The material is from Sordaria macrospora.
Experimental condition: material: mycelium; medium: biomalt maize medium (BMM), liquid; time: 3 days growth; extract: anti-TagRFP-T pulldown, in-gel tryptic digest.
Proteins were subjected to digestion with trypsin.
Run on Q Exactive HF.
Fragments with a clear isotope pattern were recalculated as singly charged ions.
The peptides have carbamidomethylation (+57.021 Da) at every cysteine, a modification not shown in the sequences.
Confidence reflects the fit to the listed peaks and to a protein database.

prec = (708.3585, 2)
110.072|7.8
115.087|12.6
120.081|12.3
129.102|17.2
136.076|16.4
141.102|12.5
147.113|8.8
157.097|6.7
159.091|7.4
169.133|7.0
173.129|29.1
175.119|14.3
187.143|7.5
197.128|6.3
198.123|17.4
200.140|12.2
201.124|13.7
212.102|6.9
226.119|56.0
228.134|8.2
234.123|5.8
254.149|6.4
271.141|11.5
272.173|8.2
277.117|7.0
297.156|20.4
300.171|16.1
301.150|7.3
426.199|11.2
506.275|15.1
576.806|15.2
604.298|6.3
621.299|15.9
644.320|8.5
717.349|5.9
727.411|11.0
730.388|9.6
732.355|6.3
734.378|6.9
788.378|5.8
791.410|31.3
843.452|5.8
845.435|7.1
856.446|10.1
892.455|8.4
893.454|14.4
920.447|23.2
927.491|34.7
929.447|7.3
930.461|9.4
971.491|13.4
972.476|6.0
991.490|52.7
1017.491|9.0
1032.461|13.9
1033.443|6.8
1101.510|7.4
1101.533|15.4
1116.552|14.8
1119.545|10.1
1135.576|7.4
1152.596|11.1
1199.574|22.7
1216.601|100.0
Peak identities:
147.113	y1
730.388	y7
843.452	y8
856.446	b8
927.491	b9
129.102	y1-H2O
Interpretation: SNEELLGLANNNK (prob. 70%); alternatively something unlisted (prob. 30%)